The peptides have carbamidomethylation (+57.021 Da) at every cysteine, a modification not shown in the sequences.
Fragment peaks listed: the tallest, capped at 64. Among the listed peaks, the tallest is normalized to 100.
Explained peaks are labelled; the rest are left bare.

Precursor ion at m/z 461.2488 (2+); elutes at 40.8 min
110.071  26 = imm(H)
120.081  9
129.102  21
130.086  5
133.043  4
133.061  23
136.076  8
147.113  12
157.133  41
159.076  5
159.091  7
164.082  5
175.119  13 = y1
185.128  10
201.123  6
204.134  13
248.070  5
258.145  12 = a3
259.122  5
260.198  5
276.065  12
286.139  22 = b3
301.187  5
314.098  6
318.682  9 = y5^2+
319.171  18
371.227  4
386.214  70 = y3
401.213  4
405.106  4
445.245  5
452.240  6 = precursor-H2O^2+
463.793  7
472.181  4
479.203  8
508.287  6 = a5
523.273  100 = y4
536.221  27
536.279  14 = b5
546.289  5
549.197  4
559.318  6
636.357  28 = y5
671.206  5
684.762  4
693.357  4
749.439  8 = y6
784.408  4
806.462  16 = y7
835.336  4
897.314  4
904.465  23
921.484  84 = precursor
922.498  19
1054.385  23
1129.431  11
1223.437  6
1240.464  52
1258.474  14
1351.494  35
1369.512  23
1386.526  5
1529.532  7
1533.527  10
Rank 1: N(+0.98)GLIHPNR
Match confidence: almost certain
Also possible: none
Modifications: deamidation on N1 | Molecular formula: C39H64N14O12 | Calculated monoisotopic mass: 920.4828 Da | Cleavages seen: 6 of 7 | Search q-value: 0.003

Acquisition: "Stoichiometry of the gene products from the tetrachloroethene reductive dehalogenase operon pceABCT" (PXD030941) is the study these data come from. The enzyme used for digestion was trypsin. Acquisition was done on Orbitrap Exploris 480.